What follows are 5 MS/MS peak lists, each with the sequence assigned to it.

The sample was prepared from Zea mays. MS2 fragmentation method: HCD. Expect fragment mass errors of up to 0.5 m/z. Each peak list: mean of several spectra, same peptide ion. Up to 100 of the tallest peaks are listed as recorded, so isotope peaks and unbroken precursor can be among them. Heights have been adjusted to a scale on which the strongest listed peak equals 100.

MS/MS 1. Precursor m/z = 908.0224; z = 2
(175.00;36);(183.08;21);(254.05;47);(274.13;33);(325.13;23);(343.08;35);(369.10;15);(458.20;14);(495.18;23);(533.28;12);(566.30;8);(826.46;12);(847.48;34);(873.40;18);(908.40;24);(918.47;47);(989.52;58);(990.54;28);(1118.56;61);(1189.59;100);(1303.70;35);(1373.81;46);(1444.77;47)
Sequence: GTLVAALAEAAFLIGLER
Match probability: 0.90
Close rivals: none
Backbone bonds with an ion: 8 of 17; Residues the ladder does not order: G1-V4, A6-L7, F12-E17
Ions assigned:
* 175.00 = y1
* 847.48 = y7
* 918.47 = y8
* 989.52 = y9
* 1118.56 = y10
* 1189.59 = y11
* 1373.81 = y13
* 1444.77 = y14
* 826.46 = b9
* 254.05 = b3-18
* 343.08 = a4
* 495.18 = b6-18 or y9^2
* 990.54 = y9 iso1

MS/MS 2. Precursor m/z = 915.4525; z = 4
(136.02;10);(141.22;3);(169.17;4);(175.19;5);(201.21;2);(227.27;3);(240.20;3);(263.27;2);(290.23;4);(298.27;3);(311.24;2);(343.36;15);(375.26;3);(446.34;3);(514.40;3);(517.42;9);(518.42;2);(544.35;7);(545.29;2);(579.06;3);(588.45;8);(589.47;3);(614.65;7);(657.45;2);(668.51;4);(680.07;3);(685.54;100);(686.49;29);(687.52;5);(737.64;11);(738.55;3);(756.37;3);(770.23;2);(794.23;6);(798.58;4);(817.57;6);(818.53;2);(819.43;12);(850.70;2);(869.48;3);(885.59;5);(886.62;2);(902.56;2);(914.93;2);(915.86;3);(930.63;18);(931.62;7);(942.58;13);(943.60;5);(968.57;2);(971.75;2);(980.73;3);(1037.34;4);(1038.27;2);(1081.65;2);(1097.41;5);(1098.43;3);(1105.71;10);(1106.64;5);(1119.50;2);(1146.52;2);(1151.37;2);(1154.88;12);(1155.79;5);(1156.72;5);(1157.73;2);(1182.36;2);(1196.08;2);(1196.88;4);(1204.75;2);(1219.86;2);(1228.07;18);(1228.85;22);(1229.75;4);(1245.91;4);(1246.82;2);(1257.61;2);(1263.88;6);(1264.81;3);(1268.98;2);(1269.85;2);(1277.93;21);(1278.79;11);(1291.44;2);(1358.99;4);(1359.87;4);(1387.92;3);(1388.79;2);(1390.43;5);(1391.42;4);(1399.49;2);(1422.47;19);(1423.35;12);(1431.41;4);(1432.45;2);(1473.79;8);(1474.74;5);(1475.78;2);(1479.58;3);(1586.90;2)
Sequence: FDLGRVELPEAMDILEIDHNM(ox)VYGSIPAAAAER
Match probability: 0.99
Close rivals: none
Backbone bonds with an ion: 21 of 32; Residues the ladder does not order: F1-D2, L3-E7, A11-M12, E16-N20, A31-E32
Ions assigned:
* 175.19 = y1
* 375.26 = y3
* 446.34 = y4
* 517.42 = y5
* 588.45 = y6
* 685.54 = y7
* 343.36 = y7^2
* 798.58 = y8
* 885.59 = y9
* 942.58 = y10
* 1105.71 = y11
* 1204.75 = y12
* 980.73 = y18^2
* 1037.34 = y19^2
* 1151.37 = y21^2
* 263.27 = b2
* 817.57 = b7
* 930.63 = b8
* 514.40 = b9^2
* 1156.72 = b10
* 680.07 = b12^2
* 1473.79 = b13
* 737.64 = b13^2
* 1586.90 = b14
* 1154.88 = b20^2
* 1228.07 = b21^2
* 819.43 = b21^3
* 1277.93 = b22^2
* 1387.92 = b24^2
* 1431.41 = b25^2
* 668.51 = y7-17
* 136.02 = imm(Y)
* 518.42 = y5 iso1
* 686.49 = y7 iso1
* 818.53 = b7 iso1
* 886.62 = y9 iso1
* 931.62 = b8 iso1
* 943.60 = y10 iso1
* 1106.64 = y11 iso1
* 1157.73 = b10 iso1
* 1474.74 = b13 iso1

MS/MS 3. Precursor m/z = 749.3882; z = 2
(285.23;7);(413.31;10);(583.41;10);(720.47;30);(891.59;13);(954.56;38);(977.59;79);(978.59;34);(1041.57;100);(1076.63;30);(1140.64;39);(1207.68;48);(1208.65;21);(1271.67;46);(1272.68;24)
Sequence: IIMVSGLFDEVM(ox)K
Match probability: 0.90
Close rivals: none
Backbone bonds with an ion: 4 of 12; Residues the ladder does not order: G6-K13
Ions assigned:
* 954.56 = y8
* 1041.57 = y9
* 1140.64 = y10
* 1271.67 = y11
* 583.41 = b6-18
* 1272.68 = y11 iso1

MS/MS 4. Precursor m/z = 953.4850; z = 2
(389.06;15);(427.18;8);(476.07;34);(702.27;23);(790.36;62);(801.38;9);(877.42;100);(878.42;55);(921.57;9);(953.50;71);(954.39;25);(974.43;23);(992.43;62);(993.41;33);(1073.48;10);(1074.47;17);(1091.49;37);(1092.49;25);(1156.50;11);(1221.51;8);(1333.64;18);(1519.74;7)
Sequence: IIC(cam)DAELVDPTFGTGAVK
Match probability: 0.90
Close rivals: none
Backbone bonds with an ion: 6 of 17; Residues the ladder does not order: I1-C3, D4-A5, P10-K18
Ions assigned:
* 877.42 = y9
* 992.43 = y10
* 1091.49 = y11
* 1333.64 = y13
* 1519.74 = y15
* 702.27 = b6
* 974.43 = y10-18
* 1073.48 = y11-18
* 1074.47 = y11-17
* 878.42 = y9 iso1
* 993.41 = y10 iso1
* 1092.49 = y11 iso1

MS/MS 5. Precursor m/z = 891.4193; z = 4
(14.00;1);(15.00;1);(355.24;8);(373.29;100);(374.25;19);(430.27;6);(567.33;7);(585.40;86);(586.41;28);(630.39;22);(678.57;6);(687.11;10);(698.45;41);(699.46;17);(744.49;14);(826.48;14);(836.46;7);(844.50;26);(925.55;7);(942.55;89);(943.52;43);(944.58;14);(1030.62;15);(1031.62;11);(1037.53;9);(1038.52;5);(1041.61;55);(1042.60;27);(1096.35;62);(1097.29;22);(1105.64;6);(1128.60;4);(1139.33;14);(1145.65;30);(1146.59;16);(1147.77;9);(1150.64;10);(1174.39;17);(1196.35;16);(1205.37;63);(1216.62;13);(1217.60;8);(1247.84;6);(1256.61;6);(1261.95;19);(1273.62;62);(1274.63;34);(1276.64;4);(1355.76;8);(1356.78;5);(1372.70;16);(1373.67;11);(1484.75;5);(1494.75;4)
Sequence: KGDEAELTADDAGVGTGSFKEESNLVEDLPDPEK
Match probability: 0.99
Close rivals: none
Backbone bonds with an ion: 15 of 33; Residues the ladder does not order: K1-E4, A5-E6, L7-T8, A9-D10, D11-A12, G15-E21, S23-N24, E27-D28, P30-D31, P32-K34
Ions assigned:
* 373.29 = y3
* 585.40 = y5
* 698.45 = y6
* 942.55 = y8
* 1041.61 = y9
* 1355.76 = y12
* 1484.75 = y13
* 1096.35 = y20^2
* 1174.39 = y22^2
* 430.27 = b4
* 630.39 = b6
* 844.50 = b8
* 1030.62 = b10
* 1216.62 = b12
* 1273.62 = b13
* 1372.70 = b14
* 687.11 = b14^2
* 1205.37 = b24^2
* 1261.95 = b25^2
* 355.24 = y3-18
* 567.33 = y5-18
* 925.55 = y8-17
* 826.48 = b8-18
* 1128.60 = b11-17
* 1256.61 = b13-17
* 1139.33 = b23-18^2
* 1196.35 = b24-18^2
* 1145.65 = y21^2 or b11
* 374.25 = y3 iso1
* 586.41 = y5 iso1
* 699.46 = y6 iso1
* 943.52 = y8 iso1
* 1031.62 = b10 iso1
* 1042.60 = y9 iso1
* 1217.60 = b12 iso1
* 1274.63 = b13 iso1
* 1356.78 = y12 iso1
* 1373.67 = b14 iso1